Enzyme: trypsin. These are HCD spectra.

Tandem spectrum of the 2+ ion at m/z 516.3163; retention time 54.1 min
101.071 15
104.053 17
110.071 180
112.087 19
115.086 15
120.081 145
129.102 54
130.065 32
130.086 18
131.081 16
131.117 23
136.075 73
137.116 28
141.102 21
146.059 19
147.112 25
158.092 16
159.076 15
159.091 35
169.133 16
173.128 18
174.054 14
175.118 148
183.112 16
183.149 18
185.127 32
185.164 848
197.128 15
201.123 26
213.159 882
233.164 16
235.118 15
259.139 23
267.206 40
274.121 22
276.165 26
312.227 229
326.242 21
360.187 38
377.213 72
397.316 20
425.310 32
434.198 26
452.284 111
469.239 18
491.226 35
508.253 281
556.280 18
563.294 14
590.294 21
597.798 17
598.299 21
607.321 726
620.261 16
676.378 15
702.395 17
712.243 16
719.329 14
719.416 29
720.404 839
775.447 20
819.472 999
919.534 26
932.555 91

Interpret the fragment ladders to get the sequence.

Precursor m/z 516.3163, charge 2+, neutral mass 1030.618 Da.

y ions: C-terminus first, starting mass water plus a proton (19.018):
y1 175.118: +156.100 = R
y2 276.165: +101.047 = T
y3 377.213: +101.048 = T
y4 508.253: +131.040 = M
y5 607.321: +99.068 = V
y6 720.404: +113.083 = L/I
y7 819.472: +99.068 = V
y8 932.555: +113.083 = L/I
Final y -> MH+: 99.07 = V

b ladder, read from the N-terminal end, beginning with a proton (1.007):
b2 213.159: +212.152 = perhaps L/I + V (order unknown)
b3 312.227: +99.068 = V
b4 425.310: +113.083 = L/I

The matched peptide reads VLVIVMTTR and has a calculated mass of 1030.621 Da. Caveat: nothing in these steps tells L from I.

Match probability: 99%
Assignments: 819.472 -> y7 | 213.159 -> b2 | 185.164 -> a2 | 720.404 -> y6 | 607.321 -> y5 | 508.253 -> y4 | 312.227 -> b3 | 175.118 -> y1 | 932.555 -> y8 | 377.213 -> y3 | 360.187 -> y3-17 | 491.226 -> y4-17 | 425.310 -> b4 | 276.165 -> y2 | 259.139 -> y2-17 | 326.242 -> int LVI | 590.294 -> y5-17 | 397.316 -> a4 | 112.087 -> imm(R-17) | 104.053 -> imm(M) | 702.395 -> y6-18 | 158.092 -> y1-17